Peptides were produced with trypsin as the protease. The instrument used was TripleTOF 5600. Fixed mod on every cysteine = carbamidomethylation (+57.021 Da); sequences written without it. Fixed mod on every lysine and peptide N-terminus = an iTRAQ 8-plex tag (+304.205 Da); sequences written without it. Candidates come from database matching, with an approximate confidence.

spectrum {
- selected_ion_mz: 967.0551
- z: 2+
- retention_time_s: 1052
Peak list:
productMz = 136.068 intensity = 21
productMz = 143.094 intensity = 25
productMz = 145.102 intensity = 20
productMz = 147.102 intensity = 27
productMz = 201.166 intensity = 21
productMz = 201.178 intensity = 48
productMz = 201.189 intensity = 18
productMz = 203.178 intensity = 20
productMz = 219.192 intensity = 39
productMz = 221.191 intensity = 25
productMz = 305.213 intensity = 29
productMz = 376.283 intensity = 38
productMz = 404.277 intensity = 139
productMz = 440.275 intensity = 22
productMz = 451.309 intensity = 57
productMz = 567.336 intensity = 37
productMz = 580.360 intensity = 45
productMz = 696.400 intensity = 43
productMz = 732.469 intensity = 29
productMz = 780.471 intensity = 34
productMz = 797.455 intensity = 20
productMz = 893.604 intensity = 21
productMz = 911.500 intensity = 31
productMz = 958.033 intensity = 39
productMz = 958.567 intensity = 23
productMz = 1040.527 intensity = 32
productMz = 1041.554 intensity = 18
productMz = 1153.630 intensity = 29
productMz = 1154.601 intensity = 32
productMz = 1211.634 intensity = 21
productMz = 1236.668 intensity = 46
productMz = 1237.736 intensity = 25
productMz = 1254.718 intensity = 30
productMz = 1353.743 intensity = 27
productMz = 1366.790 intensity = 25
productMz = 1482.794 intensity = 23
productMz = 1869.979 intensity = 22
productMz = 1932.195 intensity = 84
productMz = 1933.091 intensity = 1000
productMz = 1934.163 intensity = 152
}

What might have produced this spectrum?
VYETNEITVEK
Posterior probability: 0.98
Next best: none

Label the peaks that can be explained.
305.213 is whole tag; 376.283 is a1; 404.277 is b1; 567.336 is b2; 580.360 is y2; 696.400 is b3; 780.471 is y4; 958.033 is precursor-H2O++; 1040.527 is b6; 1353.743 is b9

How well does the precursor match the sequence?
With a calculated m/z of 967.0405, the error comes to +15.1 ppm.

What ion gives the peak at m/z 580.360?
Ion: y2. m/z: 580.360. Corresponds to the last 2 residues (EK), charge 1+.

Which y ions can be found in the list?
y2 and y4.

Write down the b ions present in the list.
b1, b2, b3, b6 and b9.